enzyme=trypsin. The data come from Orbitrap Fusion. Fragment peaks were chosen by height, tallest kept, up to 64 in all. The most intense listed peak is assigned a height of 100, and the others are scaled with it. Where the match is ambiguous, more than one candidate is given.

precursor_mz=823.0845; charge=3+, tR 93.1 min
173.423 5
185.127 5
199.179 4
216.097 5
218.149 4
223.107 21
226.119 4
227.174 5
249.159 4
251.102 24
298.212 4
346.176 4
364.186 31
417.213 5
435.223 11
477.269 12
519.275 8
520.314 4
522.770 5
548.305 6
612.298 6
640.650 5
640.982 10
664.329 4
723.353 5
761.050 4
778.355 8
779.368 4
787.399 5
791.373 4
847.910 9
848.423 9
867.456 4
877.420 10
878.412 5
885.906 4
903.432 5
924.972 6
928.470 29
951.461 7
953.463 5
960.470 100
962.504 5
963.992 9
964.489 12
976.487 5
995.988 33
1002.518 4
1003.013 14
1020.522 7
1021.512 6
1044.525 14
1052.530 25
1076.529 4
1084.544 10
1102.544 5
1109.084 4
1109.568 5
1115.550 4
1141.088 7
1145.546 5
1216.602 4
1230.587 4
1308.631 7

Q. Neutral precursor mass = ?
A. Multiplying (m/z − 1.00728) by 3 gives a neutral mass of 2466.232 Da.

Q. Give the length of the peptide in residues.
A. 24 residues in total.

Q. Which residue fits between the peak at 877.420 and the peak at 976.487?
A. Gap of 99.067 observed, consistent with residue mass 99.068 for valine (V).

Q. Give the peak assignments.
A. y_2 = 218.149; y_5 = 519.275; y_8 = 778.355; y_9 = 877.420; y_10 = 976.487; y_13 = 1308.631; y_17(2+) = 847.910; y_19(2+) = 960.470; y_20(2+) = 995.988; y_21(2+) = 1052.530; b_2 = 251.102; b_3 = 364.186; b_4 = 477.269; b_5 = 548.305; y_18-NH3(2+) = 903.432; y_19-CH4SO(2+) = 928.470; y_19-H2O(2+) = 951.461; y_20-CH4SO(2+) = 963.992; b_3-H2O = 346.176; b_15-NH3(2+) = 787.399; a_2 = 223.107; a_5 = 520.314; int LA = 185.127; int IL-CO = 199.179; int PQ = 226.119; int IL = 227.174; int ILA = 298.212; int PQGLTD = 612.298; y_20-CH4SO(2+) 13C = 964.489

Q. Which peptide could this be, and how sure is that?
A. SYILAPQGLTDGM[+15.9949]KVVSGDTAEAK
Reliability: very strong